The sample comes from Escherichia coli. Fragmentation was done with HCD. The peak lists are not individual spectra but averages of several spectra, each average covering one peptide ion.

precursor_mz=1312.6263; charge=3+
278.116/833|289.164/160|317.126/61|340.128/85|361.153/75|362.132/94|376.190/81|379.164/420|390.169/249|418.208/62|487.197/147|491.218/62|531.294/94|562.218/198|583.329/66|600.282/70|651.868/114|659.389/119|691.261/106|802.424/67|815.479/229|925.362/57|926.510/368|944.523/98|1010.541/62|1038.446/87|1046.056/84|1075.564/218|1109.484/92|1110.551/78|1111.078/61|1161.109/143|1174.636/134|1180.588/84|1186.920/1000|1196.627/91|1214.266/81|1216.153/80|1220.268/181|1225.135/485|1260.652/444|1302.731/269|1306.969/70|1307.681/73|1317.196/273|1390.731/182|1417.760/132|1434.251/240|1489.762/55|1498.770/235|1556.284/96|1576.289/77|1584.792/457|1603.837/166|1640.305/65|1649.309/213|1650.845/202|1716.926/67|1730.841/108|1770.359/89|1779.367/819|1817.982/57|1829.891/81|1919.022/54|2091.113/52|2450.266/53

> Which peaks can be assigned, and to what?
| m/z | ion |
|---|---|
| 278.12 | b2 |
| 289.16 | y2 |
| 361.15 | b3-H2O |
| 379.16 | b3 |
| 390.17 | internal PYE |
| 418.21 | y3 |
| 491.22 | internal TPYE |
| 531.29 | y4 |
| 562.22 | internal PYEGD |
| 651.87 | y11(2+) |
| 659.39 | y5 |
| 691.26 | internal PYEGDE |
| 802.42 | y13(2+) |
| 815.48 | y7 |
| 926.51 | y8-H2O |
| 944.52 | y8 |
| 1010.54 | y17(2+) |
| 1046.06 | y18(2+) |
| 1075.56 | y9 |
| 1161.11 | y20(2+) |
| 1174.64 | y10 |
| 1196.63 | y21(2+) |
| 1220.27 | y33(3+) |
| 1225.14 | y22(2+) |
| 1260.65 | y23(2+) |
| 1302.73 | y11 |
| 1306.97 | precursor-NH3(3+) |
| 1317.20 | y24(2+) |
| 1390.73 | y25(2+) |
| 1417.76 | y12 |
| 1434.25 | y26(2+) |
| 1489.76 | y27-H2O(2+) |
| 1498.77 | y27(2+) |
| 1556.28 | y28(2+) |
| 1576.29 | y29-NH3(2+) |
| 1584.79 | y29(2+) |
| 1603.84 | y13 |
| 1640.31 | y30-H2O(2+) |
| 1649.31 | y30(2+) |
| 1716.93 | y14 |
| 1730.84 | y31(2+) |
| 1770.36 | y32-H2O(2+) |
| 1779.37 | y32(2+) |
| 1817.98 | y15 |
| 1829.89 | y33(2+) |
| 1919.02 | y16 |
| 2091.11 | y18 |

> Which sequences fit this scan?
NYTPYEGDESFLAGATEATTTLWDKVMEGVKLENR
P(correct): 0.99